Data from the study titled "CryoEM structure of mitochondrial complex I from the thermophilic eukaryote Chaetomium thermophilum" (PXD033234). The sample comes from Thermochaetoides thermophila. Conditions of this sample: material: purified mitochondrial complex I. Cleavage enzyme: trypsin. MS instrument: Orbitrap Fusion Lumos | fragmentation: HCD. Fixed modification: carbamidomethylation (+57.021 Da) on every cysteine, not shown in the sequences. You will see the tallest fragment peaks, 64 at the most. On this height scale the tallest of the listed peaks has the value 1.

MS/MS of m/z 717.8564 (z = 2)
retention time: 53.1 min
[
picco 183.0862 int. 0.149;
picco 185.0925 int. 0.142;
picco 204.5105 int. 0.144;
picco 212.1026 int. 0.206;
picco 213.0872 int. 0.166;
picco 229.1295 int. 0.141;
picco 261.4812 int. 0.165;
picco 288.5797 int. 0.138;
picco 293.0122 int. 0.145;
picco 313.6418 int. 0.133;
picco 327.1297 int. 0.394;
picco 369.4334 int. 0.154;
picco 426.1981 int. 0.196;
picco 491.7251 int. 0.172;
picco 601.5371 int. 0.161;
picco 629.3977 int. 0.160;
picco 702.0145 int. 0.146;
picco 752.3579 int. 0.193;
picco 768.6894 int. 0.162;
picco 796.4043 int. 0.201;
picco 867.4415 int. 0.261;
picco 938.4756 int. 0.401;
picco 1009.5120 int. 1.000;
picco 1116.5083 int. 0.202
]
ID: DPNVAAAITEMFR
Chance of being right: 0.99
Formula: C62H99N17O20S; Theoretical neutral mass: 1433.6973 Da; Bonds covered: 6 of 12; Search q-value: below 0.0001; Protein match: Lon protease homolog, mitochondrial (PIM1, G0S8D7); Species: Chaetomium thermophilum; Observed mass: 1433.698 Da; Residues the ladder does not order: D1-P2, I8-R13
Ions assigned: a2 = 185.0925, int(PN) = 212.1026, b2 = 213.0872, b3 = 327.1297, b4 = 426.1981, y6 = 796.4043, y7 = 867.4415, y8 = 938.4756, y9 = 1009.5120